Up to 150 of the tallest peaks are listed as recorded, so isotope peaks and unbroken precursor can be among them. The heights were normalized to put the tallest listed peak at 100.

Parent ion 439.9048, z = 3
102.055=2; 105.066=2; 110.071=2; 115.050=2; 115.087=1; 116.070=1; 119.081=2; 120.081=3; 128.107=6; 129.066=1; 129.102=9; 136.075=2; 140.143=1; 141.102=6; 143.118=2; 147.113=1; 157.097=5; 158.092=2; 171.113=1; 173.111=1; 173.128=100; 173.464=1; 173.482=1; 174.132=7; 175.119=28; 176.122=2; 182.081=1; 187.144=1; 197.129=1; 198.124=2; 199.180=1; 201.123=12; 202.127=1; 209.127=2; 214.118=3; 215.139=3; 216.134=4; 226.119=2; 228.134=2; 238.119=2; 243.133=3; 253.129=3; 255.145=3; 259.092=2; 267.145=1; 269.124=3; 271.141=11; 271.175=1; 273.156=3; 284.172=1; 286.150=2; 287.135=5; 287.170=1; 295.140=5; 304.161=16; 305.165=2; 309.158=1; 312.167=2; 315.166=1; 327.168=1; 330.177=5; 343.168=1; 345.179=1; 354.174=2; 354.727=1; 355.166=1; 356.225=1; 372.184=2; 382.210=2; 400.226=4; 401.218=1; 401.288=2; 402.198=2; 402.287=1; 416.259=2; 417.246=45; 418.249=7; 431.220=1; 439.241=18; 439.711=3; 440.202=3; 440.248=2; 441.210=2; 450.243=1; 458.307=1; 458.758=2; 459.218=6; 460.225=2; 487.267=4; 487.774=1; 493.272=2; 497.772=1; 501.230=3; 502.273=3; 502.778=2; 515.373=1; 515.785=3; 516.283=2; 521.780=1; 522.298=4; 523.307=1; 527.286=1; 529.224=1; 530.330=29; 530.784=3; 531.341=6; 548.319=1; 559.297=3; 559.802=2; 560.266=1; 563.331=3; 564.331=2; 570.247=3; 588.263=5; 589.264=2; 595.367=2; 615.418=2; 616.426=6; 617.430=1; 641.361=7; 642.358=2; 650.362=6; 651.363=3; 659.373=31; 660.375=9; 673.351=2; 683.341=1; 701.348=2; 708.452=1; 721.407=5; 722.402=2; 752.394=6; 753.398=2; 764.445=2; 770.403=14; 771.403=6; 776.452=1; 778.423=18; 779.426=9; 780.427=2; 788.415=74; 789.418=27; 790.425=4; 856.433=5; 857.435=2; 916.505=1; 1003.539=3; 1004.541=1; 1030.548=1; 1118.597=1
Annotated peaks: [(102.055, "imm(E)"), (158.092, "y1-NH3"), (173.128, "a2"), (174.132, "a2 isotope"), (175.119, "y1"), (176.122, "y1 isotope"), (201.123, "b2"), (202.127, "b2 isotope"), (209.127, "y3^2+"), (215.139, "int(EI-CO)"), (243.133, "int(EI)"), (259.092, "int(EE)"), (286.150, "y2-H2O"), (287.135, "y2-NH3"), (304.161, "y2"), (305.165, "y2 isotope"), (312.167, "int(SK[GG]-H2O)"), (330.177, "int(SK[GG])"), (417.246, "y3"), (418.249, "y3 isotope"), (441.210, "int(SK[GG]E-H2O)"), (459.218, "int(SK[GG]E)"), (460.225, "int(SK[GG]E) isotope"), (501.230, "int(K[GG]EE)"), (515.785, "y7^2+"), (516.283, "y7^2+ isotope"), (530.330, "y4"), (559.297, "y8^2+"), (559.802, "y8^2+ isotope"), (588.263, "int(SK[GG]EE)"), (589.264, "int(SK[GG]EE) isotope"), (641.361, "y5-H2O"), (659.373, "y5"), (660.375, "y5 isotope"), (770.403, "y6-H2O"), (771.403, "y6-H2O isotope"), (788.415, "y6"), (789.418, "y6 isotope"), (790.425, "y6 2nd isotope"), (1030.548, "y7")]
Call: SISK[GG]EEILER (confident, 99%)
Molecular formula: C55H96N16O21
Mass error: -0.8 ppm
Protein: Peroxisomal bifunctional enzyme (Ehhadh, Q9DBM2)
Position in protein: 608-617
Measured neutral mass: 1316.693 Da
Residues the ladder does not order: S1-I2
Probably mixed in: VGASFLQR, 2+, precursor 439.25. Ions: b2 157.097, b3 228.134, b4 315.166, y3 416.259, y4 563.331, y5 650.362, y7 778.423

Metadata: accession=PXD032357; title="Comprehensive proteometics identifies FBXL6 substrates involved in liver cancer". Organism(s): Mus musculus. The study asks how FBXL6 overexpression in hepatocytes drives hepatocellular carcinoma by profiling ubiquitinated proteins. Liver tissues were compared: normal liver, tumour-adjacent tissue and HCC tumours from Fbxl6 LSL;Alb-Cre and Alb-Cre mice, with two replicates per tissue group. Sample conditions: material: liver tissue; health: hepatocellular carcinoma. Protease used: trypsin. Fragment spectra were generated by HCD and measured on Orbitrap Fusion.